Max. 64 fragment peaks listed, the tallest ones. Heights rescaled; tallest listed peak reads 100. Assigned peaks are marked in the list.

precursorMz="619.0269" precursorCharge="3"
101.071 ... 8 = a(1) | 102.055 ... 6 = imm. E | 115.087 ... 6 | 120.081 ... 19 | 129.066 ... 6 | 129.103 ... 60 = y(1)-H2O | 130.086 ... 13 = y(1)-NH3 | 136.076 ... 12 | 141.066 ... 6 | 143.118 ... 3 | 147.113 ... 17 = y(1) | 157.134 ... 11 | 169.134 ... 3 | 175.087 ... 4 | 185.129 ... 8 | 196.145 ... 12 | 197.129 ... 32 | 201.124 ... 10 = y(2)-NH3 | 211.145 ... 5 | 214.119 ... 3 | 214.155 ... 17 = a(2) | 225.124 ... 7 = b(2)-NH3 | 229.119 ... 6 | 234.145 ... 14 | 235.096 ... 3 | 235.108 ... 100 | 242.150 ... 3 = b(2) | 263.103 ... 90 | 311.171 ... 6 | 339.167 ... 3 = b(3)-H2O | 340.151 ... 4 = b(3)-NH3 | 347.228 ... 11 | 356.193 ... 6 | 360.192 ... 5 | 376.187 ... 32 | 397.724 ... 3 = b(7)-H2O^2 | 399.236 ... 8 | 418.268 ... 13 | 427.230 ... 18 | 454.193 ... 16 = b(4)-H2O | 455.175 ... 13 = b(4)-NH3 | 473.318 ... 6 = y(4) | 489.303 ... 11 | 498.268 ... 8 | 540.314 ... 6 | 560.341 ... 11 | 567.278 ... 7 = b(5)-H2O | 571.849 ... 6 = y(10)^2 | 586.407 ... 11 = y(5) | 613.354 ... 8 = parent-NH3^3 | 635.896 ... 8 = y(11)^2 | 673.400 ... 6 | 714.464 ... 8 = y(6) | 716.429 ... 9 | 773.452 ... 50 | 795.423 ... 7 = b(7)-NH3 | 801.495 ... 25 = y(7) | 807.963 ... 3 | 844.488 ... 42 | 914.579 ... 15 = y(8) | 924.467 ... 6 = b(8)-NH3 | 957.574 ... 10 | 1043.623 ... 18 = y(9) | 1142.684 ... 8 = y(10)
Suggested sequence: QLDDLKVELSQLRVAK (almost certain)
Chemical formula: C81H143N23O26
Monoisotopic mass: 1854.0575 Da
Mass error: +0.8 ppm
Matched intensity: 34%
Bonds covered: 10 of 15
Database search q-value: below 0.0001
From protein: Large ribosomal subunit protein uL29 (Rpl35, Q6ZWV7)
Residues: 20-35
Precursor neutral mass: 1854.059 Da
Order taken from the database: Q1-L2, D3-L5, R13-A15

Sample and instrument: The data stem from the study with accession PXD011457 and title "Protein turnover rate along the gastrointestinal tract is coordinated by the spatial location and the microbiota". The biological material was derived from Mus musculus. Sample conditions: fraction: SAX fraction pH 11. Proteolysis: trypsin. Which fragmentation method? HCD.